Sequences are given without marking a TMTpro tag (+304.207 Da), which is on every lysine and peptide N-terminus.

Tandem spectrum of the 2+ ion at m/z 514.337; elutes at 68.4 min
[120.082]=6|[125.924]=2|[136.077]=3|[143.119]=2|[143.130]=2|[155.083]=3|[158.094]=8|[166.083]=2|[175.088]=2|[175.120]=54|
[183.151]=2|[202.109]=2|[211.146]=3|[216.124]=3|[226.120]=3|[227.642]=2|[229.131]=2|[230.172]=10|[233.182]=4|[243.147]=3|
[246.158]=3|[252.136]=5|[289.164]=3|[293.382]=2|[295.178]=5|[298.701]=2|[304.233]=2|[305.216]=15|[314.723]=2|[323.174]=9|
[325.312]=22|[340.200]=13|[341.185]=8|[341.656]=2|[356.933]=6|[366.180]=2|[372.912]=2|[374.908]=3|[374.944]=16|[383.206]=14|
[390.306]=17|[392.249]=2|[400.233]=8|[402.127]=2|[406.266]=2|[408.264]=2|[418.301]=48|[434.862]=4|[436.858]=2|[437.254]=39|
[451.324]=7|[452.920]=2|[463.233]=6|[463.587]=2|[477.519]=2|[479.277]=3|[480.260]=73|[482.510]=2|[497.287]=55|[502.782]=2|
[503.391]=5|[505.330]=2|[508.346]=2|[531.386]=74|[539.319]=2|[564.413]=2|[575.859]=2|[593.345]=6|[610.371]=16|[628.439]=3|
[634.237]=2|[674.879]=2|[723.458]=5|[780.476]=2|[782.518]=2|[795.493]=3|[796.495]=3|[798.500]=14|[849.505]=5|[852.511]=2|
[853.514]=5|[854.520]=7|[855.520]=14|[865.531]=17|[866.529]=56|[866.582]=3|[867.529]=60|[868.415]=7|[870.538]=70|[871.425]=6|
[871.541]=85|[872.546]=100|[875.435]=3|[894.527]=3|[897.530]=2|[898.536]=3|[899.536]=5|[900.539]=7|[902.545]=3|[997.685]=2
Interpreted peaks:
y_1	175.120
y_2	246.158
y_4	400.233
y_5	497.287
y_6	610.371
b_1	418.301
b_2	531.386
b_3	628.439
b_5	782.518
y_1-NH3	158.094
y_2-NH3	229.131
y_4-NH3	383.206
y_5-NH3	480.260
y_6-NH3	593.345
a_1	390.306
a_2	503.391
p-H2O^2	505.330
int PGA	226.120
int PPG	252.136
int PPGA	323.174
intact tag	305.216
Sequences that fit:
* LLPPGAR (85%)
Modified residues: only the fixed ones; Molecular formula: C41[13C]7H83N11[15N]2O11; Calculated monoisotopic mass: 1026.6511 Da; Share of listed intensity explained: 37%; Cleavages seen: 5 of 6; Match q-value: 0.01; Order not fixed by the main ion series: P4-G5

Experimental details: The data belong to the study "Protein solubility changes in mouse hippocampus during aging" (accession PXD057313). The specimen is from Mus musculus. Sample conditions: run type: fraction series; material: hippocampus; fraction: 8. Cleaved with trypsin. Setup: Orbitrap Exploris 480, HCD.